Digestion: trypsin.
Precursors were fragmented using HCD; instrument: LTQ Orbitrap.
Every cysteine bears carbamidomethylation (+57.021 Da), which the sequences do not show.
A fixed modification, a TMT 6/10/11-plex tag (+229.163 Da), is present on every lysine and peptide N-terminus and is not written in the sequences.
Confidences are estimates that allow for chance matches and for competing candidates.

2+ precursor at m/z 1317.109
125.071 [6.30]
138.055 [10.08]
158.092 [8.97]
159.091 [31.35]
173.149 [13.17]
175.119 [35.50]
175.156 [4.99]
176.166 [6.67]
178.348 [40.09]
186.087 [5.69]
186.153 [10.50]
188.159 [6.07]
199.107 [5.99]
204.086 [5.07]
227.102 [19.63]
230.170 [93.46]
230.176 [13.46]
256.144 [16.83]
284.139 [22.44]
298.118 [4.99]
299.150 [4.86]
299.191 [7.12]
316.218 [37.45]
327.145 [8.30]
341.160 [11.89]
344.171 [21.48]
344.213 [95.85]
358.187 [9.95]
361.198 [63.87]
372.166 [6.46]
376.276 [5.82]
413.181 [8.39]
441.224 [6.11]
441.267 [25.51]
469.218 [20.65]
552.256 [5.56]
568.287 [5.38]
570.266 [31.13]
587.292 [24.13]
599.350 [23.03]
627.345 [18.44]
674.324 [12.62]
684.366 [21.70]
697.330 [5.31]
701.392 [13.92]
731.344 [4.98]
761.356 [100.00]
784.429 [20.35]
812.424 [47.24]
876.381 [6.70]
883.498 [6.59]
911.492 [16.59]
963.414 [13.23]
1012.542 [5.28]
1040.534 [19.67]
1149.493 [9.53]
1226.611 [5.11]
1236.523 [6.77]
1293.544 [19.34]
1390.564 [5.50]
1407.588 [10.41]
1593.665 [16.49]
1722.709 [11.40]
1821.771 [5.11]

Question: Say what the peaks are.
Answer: 761.356 (y6), 344.213 (b1), 230.170 (tag ion), 361.198 (y2), 812.424 (b5), 316.218 (a1), 175.119 (y1), 159.091 (imm(W)), 570.266 (y4-17), 441.267 (b2), 587.292 (y4), 599.350 (a3), 284.139 (int(PW)), 684.366 (b4), 344.171 (y2-17), 469.218 (int(PWGQ)), 784.429 (a5), 1040.534 (b7), 227.102 (int(PE)), 1293.544 (y11), 627.345 (b3), 256.144 (int(PW-28)), 911.492 (b6), 1593.665 (y13), 963.414 (y8), 674.324 (y5), 341.160 (int(PWG)), 1722.709 (y14), 1407.588 (y12), 1149.493 (y9), 158.092 (y1-17), 413.181 (int(PEW)), 1236.523 (y10), 876.381 (y7), 883.498 (a6), 372.166 (int(WGQ)), 199.107 (int(PE-28)), 186.087 (int(GQ)), 1390.564 (y12-17), 568.287 (int(PWGQV)), 697.330 (int(PWGQVE)), 1012.542 (a7), 1821.771 (y15), 1226.611 (b8)

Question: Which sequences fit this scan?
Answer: NPWGQVEWNGSWSDSSPEWR
Conf.: good, 90%
Competing matches: none

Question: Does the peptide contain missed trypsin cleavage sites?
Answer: The peptide contains none.

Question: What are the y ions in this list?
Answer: y1, y2, y4, y5, y6, y7, y8, y9, y10, y11, y12, y13, y14 and y15.

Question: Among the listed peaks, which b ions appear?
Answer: b1, b2, b3, b4, b5, b6, b7 and b8.